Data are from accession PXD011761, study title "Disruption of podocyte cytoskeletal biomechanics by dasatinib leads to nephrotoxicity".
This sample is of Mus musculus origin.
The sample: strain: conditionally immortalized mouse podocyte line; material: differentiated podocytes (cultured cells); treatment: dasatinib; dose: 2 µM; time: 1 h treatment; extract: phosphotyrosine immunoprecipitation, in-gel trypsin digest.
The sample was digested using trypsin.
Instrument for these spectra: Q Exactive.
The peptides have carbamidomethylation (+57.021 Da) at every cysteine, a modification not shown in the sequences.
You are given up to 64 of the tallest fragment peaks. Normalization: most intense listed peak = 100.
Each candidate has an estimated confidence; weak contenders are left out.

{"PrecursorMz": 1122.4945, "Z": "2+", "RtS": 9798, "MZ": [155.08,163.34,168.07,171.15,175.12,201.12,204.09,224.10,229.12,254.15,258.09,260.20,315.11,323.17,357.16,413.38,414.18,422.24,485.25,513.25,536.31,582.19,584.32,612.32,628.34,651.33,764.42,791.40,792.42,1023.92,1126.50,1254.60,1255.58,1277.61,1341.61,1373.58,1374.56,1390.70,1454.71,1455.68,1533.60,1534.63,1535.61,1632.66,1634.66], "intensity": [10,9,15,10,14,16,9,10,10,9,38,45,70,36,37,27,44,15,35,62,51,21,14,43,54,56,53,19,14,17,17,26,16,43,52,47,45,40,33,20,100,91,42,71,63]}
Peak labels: a(2) at 171.15, y(2) at 260.20, int. GPC at 315.11, int. PCV at 357.16, int. VGPC at 414.18, a(5) at 485.25, b(5) at 513.25, y(4) at 536.31, a(6) at 584.32, b(6) at 612.32, y(5) at 651.33, y(6) at 764.42, y(9) at 1126.50, y(11) at 1373.58, y(12) at 1533.60, y(13) at 1632.66
Top candidate: VVGPCVVCSCCSDIDFELK (99%)
Modifications: only the fixed ones
Formula: C93H150N24O32S4
Theoretical neutral mass: 2242.9731 Da
Precursor error: +0.6 ppm
Explained intensity: 48%
Backbone bonds with an ion: 9 of 18
Protein: Phospholipid scramblase 1 (Plscr1, Q9JJ00)
Protein positions: 239-257
Protein's organism: Mus musculus
Precursor neutral mass: 2242.974 Da
Order not shown by the fragments: V1-C5, S9-C10, C11-D13, F16-E17, L18-K19